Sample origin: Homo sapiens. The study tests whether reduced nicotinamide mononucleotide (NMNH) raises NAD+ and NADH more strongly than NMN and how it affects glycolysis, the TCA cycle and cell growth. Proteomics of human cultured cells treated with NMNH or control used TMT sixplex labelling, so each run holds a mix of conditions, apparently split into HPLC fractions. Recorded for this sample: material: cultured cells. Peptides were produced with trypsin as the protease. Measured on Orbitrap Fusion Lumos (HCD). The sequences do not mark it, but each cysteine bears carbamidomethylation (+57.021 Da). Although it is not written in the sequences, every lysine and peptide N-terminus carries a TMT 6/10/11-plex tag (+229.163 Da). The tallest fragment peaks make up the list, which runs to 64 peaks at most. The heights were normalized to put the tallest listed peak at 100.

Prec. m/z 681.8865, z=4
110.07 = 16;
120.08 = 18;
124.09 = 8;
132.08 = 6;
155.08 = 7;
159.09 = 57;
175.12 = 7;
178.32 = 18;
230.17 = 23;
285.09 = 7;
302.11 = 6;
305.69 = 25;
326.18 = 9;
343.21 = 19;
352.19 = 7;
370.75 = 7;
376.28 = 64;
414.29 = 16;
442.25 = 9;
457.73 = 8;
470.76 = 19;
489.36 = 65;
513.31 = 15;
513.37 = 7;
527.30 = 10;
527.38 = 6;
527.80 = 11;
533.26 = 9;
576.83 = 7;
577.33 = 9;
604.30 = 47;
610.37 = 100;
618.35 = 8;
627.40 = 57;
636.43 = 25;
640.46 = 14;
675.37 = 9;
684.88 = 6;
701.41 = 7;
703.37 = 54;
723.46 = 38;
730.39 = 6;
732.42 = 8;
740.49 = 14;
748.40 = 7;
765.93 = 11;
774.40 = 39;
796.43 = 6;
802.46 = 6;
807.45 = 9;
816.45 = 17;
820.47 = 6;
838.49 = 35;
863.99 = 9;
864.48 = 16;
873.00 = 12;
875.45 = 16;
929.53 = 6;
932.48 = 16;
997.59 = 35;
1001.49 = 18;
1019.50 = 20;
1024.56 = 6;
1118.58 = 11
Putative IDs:
1) ALVNLAADPGLHETLLAADPGLPAR (prob. 99%)
Theoretical neutral mass: 2723.5173 Da
Error: -0.2 ppm
Backbone bonds with an ion: 14 of 24
Stretches of unproven order: A1-L2, V3-N4, A6-D8, P9-H12, A18-D19, G21-L22, P23-A24
Fragment annotation:
y1 +R	175.12
y3 +PA	343.21
y5 +GL	513.31
y6 +P	610.37
y6^2	305.69
y8 +AD	796.43
y17^2	864.48
b2 +AL	414.29
b4 +VN	627.40
b5 +L	740.49
b8 +AAD	997.59
b12^2	701.41
b13^2 +E	765.93
b14^2 +T	816.45
b15^2 +L	873.00
b16^2 +L	929.53
y3-NH3	326.18
b5-NH3	723.46
b14-H2O^2	807.45
b15-H2O^2	863.99
imm(H)	110.07
cleaved tag	230.17